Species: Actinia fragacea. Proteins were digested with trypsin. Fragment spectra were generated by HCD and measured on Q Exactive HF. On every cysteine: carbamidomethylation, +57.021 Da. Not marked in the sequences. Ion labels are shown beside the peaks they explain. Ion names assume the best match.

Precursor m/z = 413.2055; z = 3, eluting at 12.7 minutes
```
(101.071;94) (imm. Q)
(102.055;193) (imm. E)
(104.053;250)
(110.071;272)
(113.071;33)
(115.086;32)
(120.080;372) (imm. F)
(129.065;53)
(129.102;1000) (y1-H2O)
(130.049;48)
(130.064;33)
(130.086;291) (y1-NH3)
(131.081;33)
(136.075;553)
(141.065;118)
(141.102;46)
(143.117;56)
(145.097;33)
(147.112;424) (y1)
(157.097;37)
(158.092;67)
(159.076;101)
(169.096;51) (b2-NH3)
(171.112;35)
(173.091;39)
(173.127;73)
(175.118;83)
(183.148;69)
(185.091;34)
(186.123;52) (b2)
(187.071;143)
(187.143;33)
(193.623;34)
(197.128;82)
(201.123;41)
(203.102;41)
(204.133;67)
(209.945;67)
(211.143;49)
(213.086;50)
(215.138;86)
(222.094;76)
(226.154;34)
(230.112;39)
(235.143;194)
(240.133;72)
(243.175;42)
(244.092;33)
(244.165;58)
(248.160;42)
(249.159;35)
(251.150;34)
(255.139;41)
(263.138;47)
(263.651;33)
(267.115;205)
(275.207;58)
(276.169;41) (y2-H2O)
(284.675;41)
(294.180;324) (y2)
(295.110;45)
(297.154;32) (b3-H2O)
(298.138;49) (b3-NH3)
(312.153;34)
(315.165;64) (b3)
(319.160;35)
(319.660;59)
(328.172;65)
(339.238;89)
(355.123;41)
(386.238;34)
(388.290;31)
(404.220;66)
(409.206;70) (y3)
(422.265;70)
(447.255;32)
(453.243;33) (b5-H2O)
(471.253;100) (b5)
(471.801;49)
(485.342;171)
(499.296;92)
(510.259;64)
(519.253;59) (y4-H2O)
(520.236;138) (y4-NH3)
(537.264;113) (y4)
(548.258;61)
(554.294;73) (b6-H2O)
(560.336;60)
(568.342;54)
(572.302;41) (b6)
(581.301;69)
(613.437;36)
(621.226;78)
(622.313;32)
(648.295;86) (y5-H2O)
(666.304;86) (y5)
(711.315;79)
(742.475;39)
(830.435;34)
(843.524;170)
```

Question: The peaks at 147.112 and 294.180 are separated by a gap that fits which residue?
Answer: The peaks are 147.068 apart, matching phenylalanine (F) with residue mass 147.068.

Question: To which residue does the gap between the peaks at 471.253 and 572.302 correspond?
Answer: Taking the difference yields 101.049, in agreement with threonine (T), residue mass 101.048.

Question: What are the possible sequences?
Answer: KGEVGTEQDFK
Confidence: 99%

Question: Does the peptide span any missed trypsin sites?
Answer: 1, namely after K1.

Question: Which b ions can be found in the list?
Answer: b2, b3, b5 and b6.

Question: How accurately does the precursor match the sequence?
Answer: That is an error of -3.2 ppm, since the calculated m/z is 413.2068.